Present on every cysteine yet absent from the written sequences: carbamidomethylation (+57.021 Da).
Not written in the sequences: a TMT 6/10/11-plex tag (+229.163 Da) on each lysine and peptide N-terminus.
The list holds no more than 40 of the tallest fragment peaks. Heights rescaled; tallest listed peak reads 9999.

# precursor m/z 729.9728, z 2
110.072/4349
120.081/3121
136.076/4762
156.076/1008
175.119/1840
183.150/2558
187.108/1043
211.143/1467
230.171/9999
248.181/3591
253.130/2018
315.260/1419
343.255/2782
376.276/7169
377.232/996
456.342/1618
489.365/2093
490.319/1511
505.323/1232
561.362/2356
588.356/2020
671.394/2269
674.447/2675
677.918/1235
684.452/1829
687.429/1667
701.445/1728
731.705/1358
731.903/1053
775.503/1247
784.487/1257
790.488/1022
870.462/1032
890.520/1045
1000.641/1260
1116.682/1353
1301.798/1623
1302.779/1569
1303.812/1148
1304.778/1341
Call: ILLDSAQLK
Match confidence: very strong, 99%
Monoisotopic mass: 1457.9223 Da
Cleavages seen: 6 of 8
Peak annotations:
mz,ion
376.276,y1+
489.365,y2+
775.503,y5+
890.520,y6+
1116.682,y8+
343.255,b1+
456.342,b2+
684.452,b4+
315.260,a1+
230.171,whole tag

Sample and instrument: The sample was sourced from Rattus norvegicus. The sample: material: adenohypophysis; multiplexed conditions: negative control and GnRH (gonadorelin) treated. Protein digestion was performed with trypsin. Data were collected with HCD fragmentation on Q Exactive HF.